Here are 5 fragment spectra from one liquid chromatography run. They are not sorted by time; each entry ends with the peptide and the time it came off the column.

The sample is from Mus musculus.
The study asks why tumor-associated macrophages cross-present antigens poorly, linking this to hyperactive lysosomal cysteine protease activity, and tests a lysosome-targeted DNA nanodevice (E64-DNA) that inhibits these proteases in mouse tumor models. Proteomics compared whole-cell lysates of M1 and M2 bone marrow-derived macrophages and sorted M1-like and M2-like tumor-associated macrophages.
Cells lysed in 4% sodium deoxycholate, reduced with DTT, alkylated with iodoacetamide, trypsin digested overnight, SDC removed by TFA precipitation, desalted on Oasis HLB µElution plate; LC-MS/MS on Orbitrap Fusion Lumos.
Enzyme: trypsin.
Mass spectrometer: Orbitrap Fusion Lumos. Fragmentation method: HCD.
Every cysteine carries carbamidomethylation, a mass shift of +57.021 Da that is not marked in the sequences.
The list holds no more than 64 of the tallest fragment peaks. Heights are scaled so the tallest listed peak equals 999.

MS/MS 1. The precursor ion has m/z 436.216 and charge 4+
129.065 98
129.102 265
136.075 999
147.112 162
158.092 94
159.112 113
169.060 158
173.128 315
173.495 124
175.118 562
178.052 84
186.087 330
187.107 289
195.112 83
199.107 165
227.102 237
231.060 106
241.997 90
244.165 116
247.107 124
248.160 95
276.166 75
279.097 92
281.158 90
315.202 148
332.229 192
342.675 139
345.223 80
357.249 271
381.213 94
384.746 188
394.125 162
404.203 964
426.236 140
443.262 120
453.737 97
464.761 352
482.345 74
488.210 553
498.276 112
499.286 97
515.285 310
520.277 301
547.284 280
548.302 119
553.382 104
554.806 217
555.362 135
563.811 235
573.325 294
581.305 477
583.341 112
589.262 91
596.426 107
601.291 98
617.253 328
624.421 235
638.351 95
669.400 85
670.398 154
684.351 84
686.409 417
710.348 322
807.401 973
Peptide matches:
1) KSVQYDDVPEYKDR - 99%
Peaks accounted for: y1 +R at 175.12 | y4 +YKD at 581.31 | y5 +E at 710.35 | y6 +P at 807.40 | y6++ at 404.20 | y7++ +V at 453.74 | b3 +KSV at 315.20 | b4 +Q at 443.26 | y1-NH3 at 158.09 | b2-NH3 at 199.11 | b4-NH3 at 426.24 | internal-YDD at 394.13 | immonium Y at 136.08
Recorded at 44.0 min

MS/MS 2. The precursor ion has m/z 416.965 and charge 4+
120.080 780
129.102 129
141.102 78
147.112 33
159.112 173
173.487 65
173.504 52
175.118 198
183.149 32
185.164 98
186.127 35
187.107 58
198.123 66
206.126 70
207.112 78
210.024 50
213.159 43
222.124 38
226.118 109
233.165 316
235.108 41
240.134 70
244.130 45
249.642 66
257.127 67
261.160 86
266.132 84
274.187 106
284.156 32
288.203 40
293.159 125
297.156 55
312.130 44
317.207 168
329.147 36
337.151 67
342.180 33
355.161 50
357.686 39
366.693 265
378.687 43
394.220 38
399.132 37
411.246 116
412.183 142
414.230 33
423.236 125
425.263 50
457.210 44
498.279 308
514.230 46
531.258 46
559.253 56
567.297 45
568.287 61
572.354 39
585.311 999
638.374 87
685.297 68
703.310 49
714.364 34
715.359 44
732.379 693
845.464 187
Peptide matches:
1) EKDGFGSVLFSSHVR - 99%
Peaks accounted for: y1 +R at 175.12 | y2 +V at 274.19 | y3 +H at 411.25 | y3++ at 206.13 | y4 +S at 498.28 | y4++ at 249.64 | y5 +S at 585.31 | y5++ at 293.16 | y6 +F at 732.38 | y6++ at 366.69 | y7 +L at 845.46 | y7++ at 423.24 | y3-NH3 at 394.22 | y5-H2O at 567.30 | y5-NH3 at 568.29 | y5-H2O++ at 284.16 | y6-H2O at 714.36 | y6-NH3 at 715.36 | y6-H2O++ at 357.69 | y7-H2O++ at 414.23 | b2-H2O at 240.13 | b3-H2O at 355.16 | b4-H2O at 412.18 | b5-H2O at 559.25 | b7-H2O at 703.31 | internal-SV-CO at 159.11 | internal-VL-CO at 185.16 | internal-SV at 187.11 | internal-FS-CO at 207.11 | internal-VL at 213.16 | internal-LF-CO at 233.17 | internal-FS at 235.11 | internal-KD at 244.13 | internal-LF at 261.16 | internal-SSH at 312.13 | immonium F at 120.08
Recorded at 93.5 min

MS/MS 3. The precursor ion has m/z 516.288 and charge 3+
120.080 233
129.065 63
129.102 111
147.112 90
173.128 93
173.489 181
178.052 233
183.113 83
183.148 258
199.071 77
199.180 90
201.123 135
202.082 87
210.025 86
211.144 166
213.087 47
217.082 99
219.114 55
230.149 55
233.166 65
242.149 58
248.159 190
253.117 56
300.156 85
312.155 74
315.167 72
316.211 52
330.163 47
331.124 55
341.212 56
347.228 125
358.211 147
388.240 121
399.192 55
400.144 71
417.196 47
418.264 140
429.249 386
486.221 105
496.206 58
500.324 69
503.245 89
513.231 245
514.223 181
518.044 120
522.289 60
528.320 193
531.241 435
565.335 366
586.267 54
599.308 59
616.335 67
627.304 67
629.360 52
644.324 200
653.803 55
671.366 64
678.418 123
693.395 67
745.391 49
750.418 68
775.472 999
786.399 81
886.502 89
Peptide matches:
1) LSESNIQPIFAVTK - 99%
Peaks accounted for: y1 +K at 147.11 | y2 +T at 248.16 | y3 +V at 347.23 | y4 +A at 418.26 | y5 +F at 565.34 | y6 +I at 678.42 | y7 +P at 775.47 | y7++ at 388.24 | b2 +LS at 201.12 | b3 +E at 330.16 | b4 +S at 417.20 | b5 +N at 531.24 | b6 +I at 644.32 | y1-H2O at 129.10 | y2-H2O at 230.15 | y8-NH3 at 886.50 | b2-H2O at 183.11 | b3-H2O at 312.16 | b4-H2O at 399.19 | b5-H2O at 513.23 | b5-NH3 at 514.22 | b6-NH3 at 627.30 | a2 at 173.13 | a5 at 503.25 | internal-PI-CO at 183.15 | internal-SE-H2O at 199.07 | internal-SN at 202.08 | internal-PI at 211.14 | internal-SE at 217.08 | internal-FA at 219.11 | internal-IQ at 242.15 | internal-SNI at 315.17 | internal-ESN at 331.12 | internal-PIF at 358.21 | internal-PIFA at 429.25 | internal-PIFAV at 528.32 | internal-PIFAVT at 629.36 | immonium F at 120.08
Recorded at 122.9 min

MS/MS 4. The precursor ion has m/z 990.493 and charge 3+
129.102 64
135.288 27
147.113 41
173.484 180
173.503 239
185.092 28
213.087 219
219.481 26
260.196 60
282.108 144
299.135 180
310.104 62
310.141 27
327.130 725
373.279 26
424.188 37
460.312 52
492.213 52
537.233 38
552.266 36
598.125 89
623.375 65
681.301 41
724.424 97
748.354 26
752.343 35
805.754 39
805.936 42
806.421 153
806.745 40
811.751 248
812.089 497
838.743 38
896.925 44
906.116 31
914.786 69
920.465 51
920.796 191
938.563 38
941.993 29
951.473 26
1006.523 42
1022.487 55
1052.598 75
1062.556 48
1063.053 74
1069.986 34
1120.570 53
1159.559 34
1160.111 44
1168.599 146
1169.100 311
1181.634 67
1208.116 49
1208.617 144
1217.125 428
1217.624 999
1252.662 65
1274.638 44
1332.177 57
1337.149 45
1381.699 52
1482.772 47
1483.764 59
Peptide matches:
1) (pyro)-QVPDNPPDLEEAAKTEAENTITYSLLK - 99%
Peaks accounted for: y1 +K at 147.11 | y2 +L at 260.20 | y3 +L at 373.28 | y4 +S at 460.31 | y5 +Y at 623.38 | y6 +T at 724.42 | y8 +TI at 938.56 | y9 +N at 1052.60 | y10 +E at 1181.63 | y11 +A at 1252.66 | y13 +TE at 1482.77 | y14++ +K at 805.94 | y19++ at 1062.56 | y21++ +PD at 1168.60 | y22++ +P at 1217.13 | b5 at 537.23 | y1-H2O at 129.10 | y22-H2O++ at 1208.12 | y22-NH3++ at 1208.62 | internal-PPD at 310.14 | internal-PDN at 327.13 | internal-PPDLE at 552.27 | y19++ isotope at 1063.05 | y21++ isotope at 1169.10 | y22++ isotope at 1217.62 | y13 isotope at 1483.76
Recorded at 171.2 min

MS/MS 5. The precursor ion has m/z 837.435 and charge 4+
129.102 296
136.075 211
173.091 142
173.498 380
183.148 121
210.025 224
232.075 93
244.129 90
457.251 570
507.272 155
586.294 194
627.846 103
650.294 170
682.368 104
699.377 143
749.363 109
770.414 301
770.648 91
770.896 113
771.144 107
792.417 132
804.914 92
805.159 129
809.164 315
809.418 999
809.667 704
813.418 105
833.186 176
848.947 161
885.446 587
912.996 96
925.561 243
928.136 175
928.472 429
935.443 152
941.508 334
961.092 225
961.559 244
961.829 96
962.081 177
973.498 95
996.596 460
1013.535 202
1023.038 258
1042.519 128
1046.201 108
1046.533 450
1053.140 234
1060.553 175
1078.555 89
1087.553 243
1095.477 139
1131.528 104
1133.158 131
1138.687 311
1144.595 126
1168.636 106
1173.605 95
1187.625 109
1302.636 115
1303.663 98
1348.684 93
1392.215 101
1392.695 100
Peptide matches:
1) LPGPTVSASYSLEYGKAELEIQKDALEPGQR - 99%
Peaks accounted for: y4 at 457.25 | y5 +E at 586.29 | y6 +L at 699.38 | y7 +A at 770.41 | y8 +D at 885.45 | y9 +K at 1013.54 | y9++ at 507.27 | y11++ +IQ at 627.85 | y14++ +ELE at 813.42 | y15++ +A at 848.95 | y16++ +K at 913.00 | y17++ +G at 941.51 | y18++ +Y at 1023.04 | y18+++ at 682.37 | y19++ +E at 1087.55 | y21++ +SL at 1187.63 | y25+++ at 928.14 | y28++++ +PTV at 770.65 | y29+++ +G at 1046.20 | y30+++ +P at 1078.56 | y30++++ at 809.16 | b10 at 973.50 | b12 +SL at 1173.61 | b13 +E at 1302.64 | y14-NH3++ at 804.91 | y23-H2O++ at 1303.66 | b9-H2O at 792.42 | b11-H2O at 1042.52 | a2 at 183.15 | prec-NH3++++ at 833.19 | immonium Y at 136.08 | y28++++ isotope at 770.90 | y28++++ 2nd isotope at 771.14 | y30++++ isotope at 809.42 | y30++++ 2nd isotope at 809.67 | y25+++ isotope at 928.47
Recorded at 132.8 min